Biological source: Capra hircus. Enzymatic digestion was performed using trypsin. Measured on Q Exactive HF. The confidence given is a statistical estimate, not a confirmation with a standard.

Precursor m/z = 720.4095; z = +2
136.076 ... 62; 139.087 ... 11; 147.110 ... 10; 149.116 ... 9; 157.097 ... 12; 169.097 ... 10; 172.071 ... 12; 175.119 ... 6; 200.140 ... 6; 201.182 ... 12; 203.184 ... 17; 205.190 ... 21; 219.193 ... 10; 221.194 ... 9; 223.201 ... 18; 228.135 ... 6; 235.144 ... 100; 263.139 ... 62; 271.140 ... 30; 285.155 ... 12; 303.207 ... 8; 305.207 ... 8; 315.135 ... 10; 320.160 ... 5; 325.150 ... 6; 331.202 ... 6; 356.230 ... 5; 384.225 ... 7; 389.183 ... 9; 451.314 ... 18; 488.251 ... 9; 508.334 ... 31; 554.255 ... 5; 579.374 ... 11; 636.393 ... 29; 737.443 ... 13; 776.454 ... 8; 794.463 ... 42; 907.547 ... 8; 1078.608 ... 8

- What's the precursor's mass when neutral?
  1438.804 Da; that is (m/z − 1.00728) times 2.

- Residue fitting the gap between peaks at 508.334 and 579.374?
  Delta = 71.040; match: alanine (A) (residue mass 71.037).

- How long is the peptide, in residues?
  12 residues in total.

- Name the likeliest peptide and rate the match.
  VYVGNLGTGAGK(itraq8)
Estimated confidence: 99%

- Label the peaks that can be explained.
  235.144	a2
136.076	imm(Y)
263.139	b2
794.463	y6
508.334	y2
271.140	internal VGN
636.393	y4
451.314	y1
737.443	y5
172.071	internal GN
285.155	internal GNL
157.097	internal VG
579.374	y3
776.454	y6-H2O
1078.608	y9
907.547	y7
200.140	internal NL-CO
228.135	internal NL
320.160	internal YVG